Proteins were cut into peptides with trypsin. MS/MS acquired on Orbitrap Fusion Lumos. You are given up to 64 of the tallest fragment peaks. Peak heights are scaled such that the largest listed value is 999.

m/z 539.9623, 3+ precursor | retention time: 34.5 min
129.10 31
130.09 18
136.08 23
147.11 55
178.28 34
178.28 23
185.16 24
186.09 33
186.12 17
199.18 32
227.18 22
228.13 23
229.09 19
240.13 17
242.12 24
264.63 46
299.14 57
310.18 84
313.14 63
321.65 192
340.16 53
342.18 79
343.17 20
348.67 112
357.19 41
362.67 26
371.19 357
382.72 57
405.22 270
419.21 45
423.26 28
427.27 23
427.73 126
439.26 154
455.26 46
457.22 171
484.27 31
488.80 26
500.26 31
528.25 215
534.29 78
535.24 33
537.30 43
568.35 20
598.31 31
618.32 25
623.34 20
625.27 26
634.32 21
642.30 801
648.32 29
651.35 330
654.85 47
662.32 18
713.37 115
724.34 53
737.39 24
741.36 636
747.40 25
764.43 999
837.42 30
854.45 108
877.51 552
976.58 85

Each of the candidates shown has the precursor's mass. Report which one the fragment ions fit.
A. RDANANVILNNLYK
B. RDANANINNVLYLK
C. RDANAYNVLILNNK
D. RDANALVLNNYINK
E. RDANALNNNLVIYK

Answer A: RDANANVILNNLYK. Matched b and y ion counts: 24 for A, 11 for B, 5 for C, 8 for D and 9 for E.

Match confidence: 99%
Assignments: 129.10 is y1-18; 130.09 is y1-17; 136.08 is imm. Y; 147.11 is y1; 186.09 is int AN; 199.18 is int IL-28; 227.18 is int IL; 228.13 is int LN; 229.09 is int NN; 264.63 is b5^2; 310.18 is y2; 313.14 is b6-17^2; 321.65 is b6^2; 342.18 is int LNN; 343.17 is b3; 362.67 is b7-17^2; 371.19 is b7^2; 382.72 is y6^2; 419.21 is b8-17^2; 423.26 is y3; 427.73 is b8^2; 439.26 is y7^2; 455.26 is int ILNN; 457.22 is b4; 484.27 is b9^2; 488.80 is y8^2; 500.26 is a5; 528.25 is b5; 534.29 is p-17^3; 537.30 is y4; 598.31 is b11^2; 625.27 is b6-17; 634.32 is y5-17; 642.30 is b6; 651.35 is y5; 654.85 is b12^2; 713.37 is a7; 724.34 is b7-17; 741.36 is b7; 747.40 is y6-17; 764.43 is y6; 837.42 is b8-17; 854.45 is b8; 877.51 is y7; 976.58 is y8